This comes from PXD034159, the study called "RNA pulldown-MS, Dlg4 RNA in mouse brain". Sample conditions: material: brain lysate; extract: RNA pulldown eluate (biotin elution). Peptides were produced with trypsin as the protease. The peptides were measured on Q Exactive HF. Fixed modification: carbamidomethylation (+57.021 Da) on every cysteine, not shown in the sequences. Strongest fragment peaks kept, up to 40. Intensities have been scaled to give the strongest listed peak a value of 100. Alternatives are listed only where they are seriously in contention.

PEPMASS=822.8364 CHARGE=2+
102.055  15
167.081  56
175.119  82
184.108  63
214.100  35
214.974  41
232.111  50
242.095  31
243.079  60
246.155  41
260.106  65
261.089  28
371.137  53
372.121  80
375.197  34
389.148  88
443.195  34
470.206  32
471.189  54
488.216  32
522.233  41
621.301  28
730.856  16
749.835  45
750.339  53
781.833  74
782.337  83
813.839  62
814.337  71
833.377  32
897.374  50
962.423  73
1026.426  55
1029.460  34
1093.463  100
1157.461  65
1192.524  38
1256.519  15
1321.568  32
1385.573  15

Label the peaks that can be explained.
175.12 (y1) | 246.16 (y2) | 375.20 (y3) | 522.23 (y4) | 621.30 (y5) | 750.34 (y6) | 897.37 (y7) | 1026.43 (y8) | 1157.46 (y9) | 1256.52 (y10) | 1385.57 (y11) | 260.11 (b2) | 389.15 (b3) | 488.22 (b4) | 833.38 (y7-CH4SO) | 962.42 (y8-CH4SO) | 1093.46 (y9-CH4SO) | 1192.52 (y10-CH4SO) | 1321.57 (y11-CH4SO) | 242.10 (b2-H2O) | 243.08 (b2-NH3) | 371.14 (b3-H2O) | 372.12 (b3-NH3) | 470.21 (b4-H2O) | 471.19 (b4-NH3) | 232.11 (a2) | 813.84 (precursor-H2O++) | 261.09 (int. ME) | 102.06 (imm E) | 814.34 (precursor-H2O++ M+1)

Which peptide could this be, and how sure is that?
QMEVMEM[Oxidation]EVM[Oxidation]EAR
Match probability: 99%

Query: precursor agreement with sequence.
That is an error of -4.9 ppm, since the calculated m/z is 822.8404.

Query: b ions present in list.
b2, b3 and b4.

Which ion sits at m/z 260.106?
Ion b2 is the peak at m/z 260.106: the first 2 residues (QM), charge 1+.